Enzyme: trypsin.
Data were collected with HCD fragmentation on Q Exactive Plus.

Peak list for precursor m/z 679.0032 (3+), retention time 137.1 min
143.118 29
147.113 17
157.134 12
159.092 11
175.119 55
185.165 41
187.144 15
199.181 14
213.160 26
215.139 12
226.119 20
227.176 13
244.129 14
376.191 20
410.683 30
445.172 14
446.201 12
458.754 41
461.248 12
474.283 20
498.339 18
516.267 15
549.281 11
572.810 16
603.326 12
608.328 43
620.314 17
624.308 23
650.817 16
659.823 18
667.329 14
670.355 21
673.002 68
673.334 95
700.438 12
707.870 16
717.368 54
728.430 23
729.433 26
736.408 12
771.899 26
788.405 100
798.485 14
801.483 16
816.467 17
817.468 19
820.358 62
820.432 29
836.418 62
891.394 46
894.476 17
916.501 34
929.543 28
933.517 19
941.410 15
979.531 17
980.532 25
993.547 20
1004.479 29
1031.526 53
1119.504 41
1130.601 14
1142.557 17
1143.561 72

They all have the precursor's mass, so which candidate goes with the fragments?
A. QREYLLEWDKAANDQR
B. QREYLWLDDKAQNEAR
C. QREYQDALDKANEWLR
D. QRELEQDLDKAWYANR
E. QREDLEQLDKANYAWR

Option C.

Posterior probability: 99%
Peak annotations: 159.092 is immonium W | 175.119 is y1 | 244.129 is internal DK | 410.683 is b6++ | 446.201 is b7++ | 458.754 is y7++ | 474.283 is y3 | 516.267 is y8++ | 572.810 is y9++ | 603.326 is y4 | 608.328 is y10++ | 624.308 is b10++ | 650.817 is b11-H2O++ | 659.823 is b11++ | 673.002 is precursor-H2O+++ | 673.334 is precursor-NH3+++ | 717.368 is y5 | 788.405 is y6 | 820.358 is b6 | 891.394 is b7 | 916.501 is y7 | 1004.479 is b8 | 1031.526 is y8 | 1119.504 is b9
Further peaks fit a co-eluting peptide: GPSALLTVAYPNR, 2+, precursor 679.88. Ions: 549.281 is y4 | 620.314 is y5 | 820.432 is y7 | 933.517 is y8